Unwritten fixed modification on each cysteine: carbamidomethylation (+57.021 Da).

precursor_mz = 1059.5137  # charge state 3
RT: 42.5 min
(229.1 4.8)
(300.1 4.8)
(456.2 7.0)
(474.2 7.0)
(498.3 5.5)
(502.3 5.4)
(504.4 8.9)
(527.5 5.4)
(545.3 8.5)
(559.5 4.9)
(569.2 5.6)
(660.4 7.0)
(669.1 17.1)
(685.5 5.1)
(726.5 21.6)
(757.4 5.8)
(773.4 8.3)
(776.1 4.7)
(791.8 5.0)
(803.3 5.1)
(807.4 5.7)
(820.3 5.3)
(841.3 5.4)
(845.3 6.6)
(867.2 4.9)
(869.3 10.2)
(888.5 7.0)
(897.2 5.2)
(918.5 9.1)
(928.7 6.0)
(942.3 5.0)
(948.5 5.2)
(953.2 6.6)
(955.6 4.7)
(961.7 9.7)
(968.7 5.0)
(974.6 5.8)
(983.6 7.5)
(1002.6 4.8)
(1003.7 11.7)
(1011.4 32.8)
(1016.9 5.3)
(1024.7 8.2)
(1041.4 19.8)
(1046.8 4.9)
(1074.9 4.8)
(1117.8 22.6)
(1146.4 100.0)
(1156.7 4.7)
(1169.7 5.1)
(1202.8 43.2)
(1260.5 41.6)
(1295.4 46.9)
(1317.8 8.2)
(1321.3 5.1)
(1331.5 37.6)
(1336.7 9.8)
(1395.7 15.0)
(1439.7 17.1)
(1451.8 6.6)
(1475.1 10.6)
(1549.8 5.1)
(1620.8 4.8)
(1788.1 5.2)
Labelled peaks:
mz,ion
229.1,b(2)+
300.1,b(3)+
498.3,b(5)-H2O+
502.3,y(8)++
504.4,y(4)+
569.2,b(6)-H2O+
669.1,y(11)++ or y(18)-H2O+++
726.5,y(12)++
773.4,b(8)+
869.3,y(15)++
888.5,y(7)+
918.5,y(16)++
1002.6,y(18)-H2O++
1003.7,y(8)+
1011.4,y(18)++
1117.8,y(20)++
1146.4,y(21)++
1202.8,y(22)++
1260.5,y(23)++
1295.4,y(24)++
1331.5,y(25)++
1336.7,y(11)+
1395.7,y(26)++
1439.7,y(27)++
1451.8,y(12)+
1475.1,y(28)++
1549.8,y(13)-NH3+
1620.8,y(14)-NH3+
Candidate peptides:
1) IDASEAADIGLVGEVVADDAFDDRIDELSR (prob. 99%)
Formula: C134H214N36O53; Theoretical neutral mass: 3175.5157 Da; Precursor mass error: +1.1 ppm; Share of listed intensity explained: 70%; Backbone bonds with an ion: 17 of 29; Neutral mass: 3175.519 Da; Order not fixed by the main ion series: I1-D2, L11-V12, G13-E14, V16-D18, A20-D22, R24-D26, E27-R30

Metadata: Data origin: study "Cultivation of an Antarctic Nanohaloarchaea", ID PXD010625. Experimental condition: run type: fraction series; organism: Candidatus Nanohaloarchaeum antarcticus with Halorubrum lacusprofundi (enrichment co-culture); material: cells (whole cell protein extract); extract: SDS-PAGE gel slice, in-gel trypsin digest; fraction: gel slice above 315 kDa. enzyme=trypsin. Mass spectrometer used: Orbitrap Fusion Lumos. Low-resolution MS/MS; allow 0.5 m/z on fragment masses.